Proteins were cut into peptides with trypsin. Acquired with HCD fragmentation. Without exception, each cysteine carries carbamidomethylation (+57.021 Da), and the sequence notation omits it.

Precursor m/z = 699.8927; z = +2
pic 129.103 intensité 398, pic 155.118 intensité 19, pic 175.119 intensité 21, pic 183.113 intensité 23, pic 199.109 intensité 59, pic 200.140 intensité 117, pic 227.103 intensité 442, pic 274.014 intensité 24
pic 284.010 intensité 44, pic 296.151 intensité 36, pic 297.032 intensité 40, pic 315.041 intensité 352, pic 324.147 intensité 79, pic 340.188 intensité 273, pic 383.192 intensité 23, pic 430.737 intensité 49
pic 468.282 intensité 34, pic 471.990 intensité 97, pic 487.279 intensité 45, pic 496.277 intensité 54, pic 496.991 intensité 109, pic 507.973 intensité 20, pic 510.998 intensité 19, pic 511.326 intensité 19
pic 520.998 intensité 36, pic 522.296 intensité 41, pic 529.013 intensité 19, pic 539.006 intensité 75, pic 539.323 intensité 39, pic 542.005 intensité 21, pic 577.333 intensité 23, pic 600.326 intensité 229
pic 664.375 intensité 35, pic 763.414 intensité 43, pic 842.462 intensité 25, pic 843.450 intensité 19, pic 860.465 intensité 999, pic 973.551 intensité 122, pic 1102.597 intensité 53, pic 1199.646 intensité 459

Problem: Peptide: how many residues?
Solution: The peptide is 12 residues long.

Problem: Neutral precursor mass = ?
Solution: A neutral mass of 1397.771 Da follows from (m/z − 1.00728) × 2.

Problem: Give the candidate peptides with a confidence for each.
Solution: AKPEIPWTSLTR
Estimated confidence: 0.99

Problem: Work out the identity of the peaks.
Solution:
* 860.465 = y7
* 1199.646 = y10
* 227.103 = internal-PE
* 340.188 = internal-PEI
* 600.326 = y10++
* 973.551 = y8
* 200.140 = b2
* 199.109 = internal-PE-CO
* 1102.597 = y9
* 430.737 = y7++
* 487.279 = y8++
* 763.414 = y6
* 522.296 = b5-NH3
* 539.323 = b5
* 664.375 = y11++
* 468.282 = internal-KPEI
* 842.462 = y7-H2O
* 577.333 = y5
* 183.113 = b2-NH3
* 175.119 = y1
* 511.326 = a5